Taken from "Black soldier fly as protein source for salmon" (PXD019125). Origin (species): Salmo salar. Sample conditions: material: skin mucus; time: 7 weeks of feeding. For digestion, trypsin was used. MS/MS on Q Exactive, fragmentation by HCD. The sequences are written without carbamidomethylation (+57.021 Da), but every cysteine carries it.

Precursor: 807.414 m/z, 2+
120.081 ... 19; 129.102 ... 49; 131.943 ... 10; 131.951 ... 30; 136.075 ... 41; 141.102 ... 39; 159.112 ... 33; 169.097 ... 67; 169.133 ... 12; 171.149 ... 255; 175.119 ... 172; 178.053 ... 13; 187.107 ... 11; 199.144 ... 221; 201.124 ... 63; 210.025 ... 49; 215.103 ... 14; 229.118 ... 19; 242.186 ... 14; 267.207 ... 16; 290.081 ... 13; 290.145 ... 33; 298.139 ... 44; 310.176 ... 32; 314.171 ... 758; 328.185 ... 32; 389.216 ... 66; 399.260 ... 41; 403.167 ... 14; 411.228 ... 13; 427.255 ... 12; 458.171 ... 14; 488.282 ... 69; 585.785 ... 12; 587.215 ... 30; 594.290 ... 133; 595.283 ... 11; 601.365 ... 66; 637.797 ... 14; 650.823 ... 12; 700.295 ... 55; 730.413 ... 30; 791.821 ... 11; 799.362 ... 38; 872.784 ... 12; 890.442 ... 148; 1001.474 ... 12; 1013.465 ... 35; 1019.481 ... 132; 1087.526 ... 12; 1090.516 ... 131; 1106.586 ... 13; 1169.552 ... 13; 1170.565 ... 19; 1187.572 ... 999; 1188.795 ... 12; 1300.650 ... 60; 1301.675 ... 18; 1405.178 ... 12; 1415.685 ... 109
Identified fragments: 141.102: PA-CO internal, 169.097: PA internal, 171.149: a2, 175.119: y1, 187.107: VD-CO internal, 199.144: b2, 201.124: DL-CO internal, 215.103: VD internal, 229.118: DL internal, 290.081: EC internal, 290.145: y2, 298.139: PAE internal, 314.171: b3, 328.185: VDL internal, 389.216: y3, 399.260: a4, 403.167: CEL internal, 427.255: b4, 458.171: PAEC internal, 488.282: y4, 587.215: PAECE internal, 594.290: y10++, 601.365: y5, 650.823: y11++, 700.295: PAECEL internal, 730.413: y6, 890.442: y7, 1001.474: y8-H2O, 1013.465: b9, 1019.481: y8, 1090.516: y9, 1169.552: y10-H2O, 1187.572: y10, 1300.650: y11, 1415.685: y12
Peptide call: VVDLPAECELVVDR
Probability correct: 99%
Mods: only the fixed ones
Elemental formula: C69H116N18O24S
Theoretical neutral mass: 1612.8131 Da
Matched intensity: 88%
Bonds covered: 12 of 13
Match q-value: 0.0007